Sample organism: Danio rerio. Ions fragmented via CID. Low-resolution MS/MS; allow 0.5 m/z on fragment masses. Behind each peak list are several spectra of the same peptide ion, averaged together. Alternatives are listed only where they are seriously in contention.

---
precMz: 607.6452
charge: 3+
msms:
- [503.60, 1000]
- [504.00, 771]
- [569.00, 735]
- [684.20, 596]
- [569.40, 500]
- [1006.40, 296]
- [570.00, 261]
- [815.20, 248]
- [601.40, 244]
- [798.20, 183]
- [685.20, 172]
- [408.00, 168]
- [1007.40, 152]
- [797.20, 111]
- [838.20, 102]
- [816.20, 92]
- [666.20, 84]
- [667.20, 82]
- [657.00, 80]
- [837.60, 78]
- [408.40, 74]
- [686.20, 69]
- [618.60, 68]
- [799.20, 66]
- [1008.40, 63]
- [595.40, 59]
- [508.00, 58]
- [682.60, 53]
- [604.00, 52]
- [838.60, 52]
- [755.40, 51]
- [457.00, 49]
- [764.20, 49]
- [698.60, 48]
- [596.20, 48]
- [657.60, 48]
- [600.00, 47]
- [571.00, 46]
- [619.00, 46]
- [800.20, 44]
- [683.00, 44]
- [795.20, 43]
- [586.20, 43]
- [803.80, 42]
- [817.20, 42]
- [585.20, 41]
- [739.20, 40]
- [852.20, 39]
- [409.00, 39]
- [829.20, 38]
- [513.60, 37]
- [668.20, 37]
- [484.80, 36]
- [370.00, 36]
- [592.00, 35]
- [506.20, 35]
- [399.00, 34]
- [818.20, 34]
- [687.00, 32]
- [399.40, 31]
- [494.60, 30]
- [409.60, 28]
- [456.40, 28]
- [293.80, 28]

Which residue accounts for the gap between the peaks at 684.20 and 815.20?
Here the gap is 131.00, a match for methionine (M) with its residue mass of 131.04.

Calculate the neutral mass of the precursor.
The m/z less the proton mass (1.00728), all multiplied by 3, is 1819.914 Da.

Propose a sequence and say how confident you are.
NTQIQVMPGGGETTLFK
Certainty: secure, 99%

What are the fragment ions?
b7^2+ (408.00), y10^2+ (503.60), y11^2+ (569.00), b5 (585.20), b6-H2O (666.20), b6 (684.20), b6 M+1 (685.20), y7 (795.20), b7-H2O (797.20), b7-NH3 (798.20), b7-NH3 M+1 (799.20), b7 (815.20), b7 M+1 (816.20), b16^2+ (838.20), y8 (852.20), y10 (1006.40), y10 M+1 (1007.40)

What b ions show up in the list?
b5, b6, b7 and b16.

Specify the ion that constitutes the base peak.
The ion y10^2+ gives the peak at m/z 503.60; it corresponds to the last 10 residues (PGGGETTLFK), charge 2+.

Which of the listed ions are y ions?
y7, y8, y10 and y11.

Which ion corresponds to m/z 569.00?
That peak, m/z 569.00, is y11^2+: the last 11 residues (MPGGGETTLFK), charge 2+.